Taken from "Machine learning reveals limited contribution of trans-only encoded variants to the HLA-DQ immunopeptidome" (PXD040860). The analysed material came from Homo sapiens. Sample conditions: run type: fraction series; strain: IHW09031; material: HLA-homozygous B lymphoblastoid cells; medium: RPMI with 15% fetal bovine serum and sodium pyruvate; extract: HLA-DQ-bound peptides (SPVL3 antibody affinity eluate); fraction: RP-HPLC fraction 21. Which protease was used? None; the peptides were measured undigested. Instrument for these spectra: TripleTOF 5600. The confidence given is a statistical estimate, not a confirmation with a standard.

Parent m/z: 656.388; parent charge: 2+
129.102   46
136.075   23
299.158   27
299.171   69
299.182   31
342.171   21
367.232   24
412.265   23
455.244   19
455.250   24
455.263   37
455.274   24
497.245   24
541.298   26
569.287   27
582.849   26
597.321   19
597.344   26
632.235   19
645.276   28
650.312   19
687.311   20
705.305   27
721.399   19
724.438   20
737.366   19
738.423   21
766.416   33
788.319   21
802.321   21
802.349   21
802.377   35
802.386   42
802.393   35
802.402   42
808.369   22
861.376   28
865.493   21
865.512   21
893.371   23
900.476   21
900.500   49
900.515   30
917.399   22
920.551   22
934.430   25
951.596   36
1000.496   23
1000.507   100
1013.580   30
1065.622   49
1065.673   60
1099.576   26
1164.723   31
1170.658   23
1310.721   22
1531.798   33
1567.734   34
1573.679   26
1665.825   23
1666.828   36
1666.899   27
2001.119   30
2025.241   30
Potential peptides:
* INALIKAAGVNVE - 90%
Calculated monoisotopic mass: 1310.7558 Da; Bonds covered: 5 of 12; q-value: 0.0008; Observed mass: 1310.761 Da; Stretches of unproven order: I1-A3, I5-V10
Fragment annotation: [(299.171, "b_3"), (412.265, "b_4"), (582.849, "b_12++"), (900.515, "y_9"), (951.596, "b_10"), (1013.580, "y_10"), (1065.622, "b_11"), (1164.723, "b_12")]